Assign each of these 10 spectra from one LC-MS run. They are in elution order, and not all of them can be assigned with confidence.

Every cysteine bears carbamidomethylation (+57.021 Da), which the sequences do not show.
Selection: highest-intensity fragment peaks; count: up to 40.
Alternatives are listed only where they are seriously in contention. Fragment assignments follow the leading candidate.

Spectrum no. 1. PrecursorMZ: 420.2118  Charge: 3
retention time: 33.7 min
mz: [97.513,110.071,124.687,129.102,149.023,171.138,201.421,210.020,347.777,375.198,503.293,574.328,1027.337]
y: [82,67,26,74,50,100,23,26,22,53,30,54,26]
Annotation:
y3 +AER 375.20
y4 +K 503.29
y5 +A 574.33
immonium H 110.07
Top candidate: HMDTSLAKAER
Chance of being right: 90%
Not ruled out: n/a
Chemical formula: C51H87N17O18S
Bonds covered: 3 of 10

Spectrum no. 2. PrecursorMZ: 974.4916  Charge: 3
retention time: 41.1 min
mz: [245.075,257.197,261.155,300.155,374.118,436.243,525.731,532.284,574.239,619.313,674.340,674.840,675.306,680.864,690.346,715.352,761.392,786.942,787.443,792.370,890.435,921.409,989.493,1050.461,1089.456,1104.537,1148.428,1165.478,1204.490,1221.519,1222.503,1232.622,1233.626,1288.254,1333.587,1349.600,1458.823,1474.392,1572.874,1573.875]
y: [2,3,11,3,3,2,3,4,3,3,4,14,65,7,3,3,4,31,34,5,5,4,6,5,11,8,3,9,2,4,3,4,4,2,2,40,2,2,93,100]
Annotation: nothing assigned
Top candidate: unidentified

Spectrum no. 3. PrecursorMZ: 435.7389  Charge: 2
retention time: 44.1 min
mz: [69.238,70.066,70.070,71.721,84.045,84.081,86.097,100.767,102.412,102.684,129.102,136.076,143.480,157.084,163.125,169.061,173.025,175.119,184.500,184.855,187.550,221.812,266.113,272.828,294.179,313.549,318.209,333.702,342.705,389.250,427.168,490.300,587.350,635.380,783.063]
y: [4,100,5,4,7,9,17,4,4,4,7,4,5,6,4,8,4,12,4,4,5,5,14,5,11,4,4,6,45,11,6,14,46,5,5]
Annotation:
y1 +R 175.12
y3 +TL 389.25
y4 +T 490.30
y5 +P 587.35
y5++ 294.18
y6++ +P 342.71
y6-H2O++ 333.70
b2-H2O 169.06
b3-H2O 266.11
immonium P 70.07
immonium E-H2O 84.05
immonium L/I 86.10
Top candidate: EGPPTTLR
Chance of being right: 90%
Not ruled out: n/a
Chemical formula: C37H63N11O13
Bonds covered: 5 of 7

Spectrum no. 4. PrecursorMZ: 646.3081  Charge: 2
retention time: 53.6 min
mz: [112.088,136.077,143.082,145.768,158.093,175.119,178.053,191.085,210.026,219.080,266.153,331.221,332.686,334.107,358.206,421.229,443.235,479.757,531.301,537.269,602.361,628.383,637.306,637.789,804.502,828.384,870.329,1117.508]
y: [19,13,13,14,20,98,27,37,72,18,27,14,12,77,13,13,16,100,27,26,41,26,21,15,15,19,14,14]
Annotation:
y1 +R 175.12
y2 +R 331.22
y4 +AE 531.30
y8++ 479.76
y9++ +D 537.27
b2 +SM 219.08
b3 +D 334.11
b10 1117.51
y1-NH3 158.09
y3-NH3 443.24
a2 191.09
p-H2O++ 637.31
p-NH3++ 637.79
immonium R-NH3 112.09
Top candidate: SMDLQADAERR
Chance of being right: 80%
Not ruled out: something else [20%]

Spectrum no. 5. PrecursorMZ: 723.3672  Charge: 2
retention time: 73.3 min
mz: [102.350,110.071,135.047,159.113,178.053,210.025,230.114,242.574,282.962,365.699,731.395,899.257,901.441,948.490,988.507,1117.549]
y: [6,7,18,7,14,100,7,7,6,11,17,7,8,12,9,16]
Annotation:
y7 731.40
y9 +QE 988.51
y10 +E 1117.55
b3 +AAS 230.11
Top candidate: AASVEQEATLEAAR
Chance of being right: 90%
Not ruled out: n/a
Chemical formula: C59H100N18O24
Bonds covered: 4 of 13

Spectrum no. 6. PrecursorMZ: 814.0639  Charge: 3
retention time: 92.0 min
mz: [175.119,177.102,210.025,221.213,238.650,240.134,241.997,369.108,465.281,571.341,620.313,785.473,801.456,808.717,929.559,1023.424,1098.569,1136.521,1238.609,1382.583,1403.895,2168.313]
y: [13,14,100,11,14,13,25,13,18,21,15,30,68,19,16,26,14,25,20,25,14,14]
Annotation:
y1 +R 175.12
y7 801.46
y8 +K 929.56
y8++ 465.28
b9 1023.42
b10 +I 1136.52
b12 +MD 1382.58
a2 177.10
Top candidate: GFCNTSREAIMDEKGNLTLQR
Chance of being right: 90%
Not ruled out: n/a
Chemical formula: C100H166N32O35S2
Bonds covered: 6 of 20

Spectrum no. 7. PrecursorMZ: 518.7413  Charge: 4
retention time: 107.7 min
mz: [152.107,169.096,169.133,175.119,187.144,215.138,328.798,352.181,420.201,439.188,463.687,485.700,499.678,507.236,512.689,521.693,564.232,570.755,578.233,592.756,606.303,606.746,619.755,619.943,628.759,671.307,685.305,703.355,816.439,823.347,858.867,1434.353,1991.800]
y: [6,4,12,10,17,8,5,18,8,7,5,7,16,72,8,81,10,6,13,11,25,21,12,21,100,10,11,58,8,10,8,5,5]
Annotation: nothing assigned
Top candidate: not identified

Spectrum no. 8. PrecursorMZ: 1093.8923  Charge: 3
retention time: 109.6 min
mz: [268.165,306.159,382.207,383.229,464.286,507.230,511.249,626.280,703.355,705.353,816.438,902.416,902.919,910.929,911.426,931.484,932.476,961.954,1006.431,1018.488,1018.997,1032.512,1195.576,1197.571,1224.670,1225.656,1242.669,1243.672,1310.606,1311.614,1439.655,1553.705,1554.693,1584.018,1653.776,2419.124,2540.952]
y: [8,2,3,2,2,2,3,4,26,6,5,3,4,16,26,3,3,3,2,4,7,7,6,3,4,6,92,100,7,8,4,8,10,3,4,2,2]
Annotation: nothing assigned
Top candidate: unassigned

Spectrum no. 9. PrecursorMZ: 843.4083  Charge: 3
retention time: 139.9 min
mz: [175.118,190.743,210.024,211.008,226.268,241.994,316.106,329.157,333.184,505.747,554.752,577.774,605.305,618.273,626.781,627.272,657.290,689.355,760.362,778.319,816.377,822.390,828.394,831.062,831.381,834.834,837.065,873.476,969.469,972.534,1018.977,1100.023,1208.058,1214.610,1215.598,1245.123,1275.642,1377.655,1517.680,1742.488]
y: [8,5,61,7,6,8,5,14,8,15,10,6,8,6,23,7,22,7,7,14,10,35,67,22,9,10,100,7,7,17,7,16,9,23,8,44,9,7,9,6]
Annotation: nothing assigned
Top candidate: unidentified

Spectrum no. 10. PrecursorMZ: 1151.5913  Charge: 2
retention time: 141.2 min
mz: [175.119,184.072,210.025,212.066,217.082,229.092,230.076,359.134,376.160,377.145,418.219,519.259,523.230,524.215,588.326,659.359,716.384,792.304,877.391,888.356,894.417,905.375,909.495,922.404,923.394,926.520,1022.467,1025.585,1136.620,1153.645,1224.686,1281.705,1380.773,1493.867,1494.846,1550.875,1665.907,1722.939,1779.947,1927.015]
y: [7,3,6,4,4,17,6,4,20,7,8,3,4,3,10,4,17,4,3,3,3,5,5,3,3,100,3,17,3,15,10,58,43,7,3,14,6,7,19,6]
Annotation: nothing assigned
Top candidate: no confident match

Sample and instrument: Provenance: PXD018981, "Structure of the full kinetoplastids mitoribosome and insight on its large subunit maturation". Species listed for the study: Leishmania tarentolae and Trypanosoma cruzi cruzi. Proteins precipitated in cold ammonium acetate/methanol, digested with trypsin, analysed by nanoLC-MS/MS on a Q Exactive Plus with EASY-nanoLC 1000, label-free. Protein cleavage by trypsin.